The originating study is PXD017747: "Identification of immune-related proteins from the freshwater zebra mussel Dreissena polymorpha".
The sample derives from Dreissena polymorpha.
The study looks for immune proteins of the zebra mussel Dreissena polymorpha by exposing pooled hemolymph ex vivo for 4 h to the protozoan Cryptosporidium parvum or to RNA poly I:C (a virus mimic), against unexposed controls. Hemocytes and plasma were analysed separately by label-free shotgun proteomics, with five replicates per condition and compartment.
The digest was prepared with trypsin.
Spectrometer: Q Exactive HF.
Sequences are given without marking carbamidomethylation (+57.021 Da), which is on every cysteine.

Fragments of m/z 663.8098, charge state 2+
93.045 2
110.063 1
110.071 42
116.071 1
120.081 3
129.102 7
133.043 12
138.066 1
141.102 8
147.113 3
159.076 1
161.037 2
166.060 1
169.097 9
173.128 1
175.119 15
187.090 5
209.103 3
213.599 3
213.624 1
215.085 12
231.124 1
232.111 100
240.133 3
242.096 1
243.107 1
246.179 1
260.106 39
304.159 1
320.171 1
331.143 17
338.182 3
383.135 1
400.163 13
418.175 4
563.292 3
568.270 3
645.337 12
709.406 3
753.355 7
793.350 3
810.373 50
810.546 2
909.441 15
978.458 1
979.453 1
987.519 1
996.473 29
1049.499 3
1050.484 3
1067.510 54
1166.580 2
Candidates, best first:
1. CVASVGGQTYER | 99%
Elemental formula: C54H87N17O20S
Error: +1.2 ppm
Matched intensity: 73%
From protein: Uncharacterized protein (DPMN_031592, A0A9D4M2L8)
Protein positions: 81-92
Organism: Dreissena polymorpha
Neutral mass: 1325.605 Da
Order taken from the database: G7-Q8, T9-Y10
Interpreted peaks: 133.043 is a1; 159.076 is int(AS); 175.119 is y1; 232.111 is a2; 242.096 is b2-H2O; 243.107 is int(GGQ); 260.106 is b2; 304.159 is y2; 331.143 is b3; 400.163 is b4-H2O; 418.175 is b4; 568.270 is y4; 753.355 is y6; 793.350 is y7-NH3; 810.373 is y7; 909.441 is y8; 978.458 is y9-H2O; 979.453 is y9-NH3; 996.473 is y9; 1049.499 is y10-H2O; 1050.484 is y10-NH3; 1067.510 is y10; 1166.580 is y11